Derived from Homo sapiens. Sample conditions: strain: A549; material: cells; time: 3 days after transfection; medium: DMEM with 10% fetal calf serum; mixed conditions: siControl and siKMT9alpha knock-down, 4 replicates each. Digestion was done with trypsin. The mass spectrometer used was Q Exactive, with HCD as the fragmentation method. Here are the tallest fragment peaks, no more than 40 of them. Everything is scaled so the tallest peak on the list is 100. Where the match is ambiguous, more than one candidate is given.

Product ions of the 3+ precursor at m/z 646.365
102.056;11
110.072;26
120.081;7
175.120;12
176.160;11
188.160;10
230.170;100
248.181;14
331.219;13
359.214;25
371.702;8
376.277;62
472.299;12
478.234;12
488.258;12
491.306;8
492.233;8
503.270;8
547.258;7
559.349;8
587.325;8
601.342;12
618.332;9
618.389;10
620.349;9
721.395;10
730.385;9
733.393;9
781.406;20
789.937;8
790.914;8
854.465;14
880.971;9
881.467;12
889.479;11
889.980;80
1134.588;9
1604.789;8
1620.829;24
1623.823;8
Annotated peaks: 376.277 -> y1 +K[TMT6plex] | 491.306 -> y2 +D | 620.349 -> y3 +E | 721.395 -> y4 +T | 733.393 -> y8^2 | 789.937 -> y9^2 +I | 359.214 -> b1 +[TMT6plex]-E | 472.299 -> b2 +I | 601.342 -> b3 +E | 730.385 -> b4 +E | 781.406 -> b9^2 | 331.219 -> a1 | 102.056 -> Imm-E | 230.170 -> cleaved tag
Candidate: [TMT6plex]-EIEEEK[TMT6plex]TEDK[TMT6plex], fairly high, 90%
Molecular formula: C75[13C]12H144N15[15N]3O30
Matched intensity: 47%
Backbone bonds with an ion: 8 of 9
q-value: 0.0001
Protein: AT-rich interactive domain-containing protein 4A (ARID4A, P29374)
Precursor neutral mass: 1936.073 Da